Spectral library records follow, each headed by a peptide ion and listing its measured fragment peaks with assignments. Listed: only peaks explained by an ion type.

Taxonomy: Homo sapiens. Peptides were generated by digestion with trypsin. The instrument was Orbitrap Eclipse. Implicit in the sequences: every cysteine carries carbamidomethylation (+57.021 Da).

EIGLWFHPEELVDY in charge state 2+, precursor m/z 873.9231
120.080 26% = imm. F; 136.075 38% = imm. Y; 159.091 18% = imm. W; 182.081 54% = y1; 215.102 18% = internal VD; 215.139 91% = a2;
225.122 21% = b2-H2O; 243.134 24% = b2; 279.099 23% = y2-H2O; 297.108 100% = y2; 300.154 32% = b3; 865.427 28% = b7-H2O;
883.447 41% = b7; 1109.560 19% = b9; 1220.577 44% = b10-H2O; 1238.591 54% = b10; 1333.654 33% = b11-H2O; 1351.675 72% = b11;
1450.727 48% = b12; 1504.692 22% = y12
Probability: 99%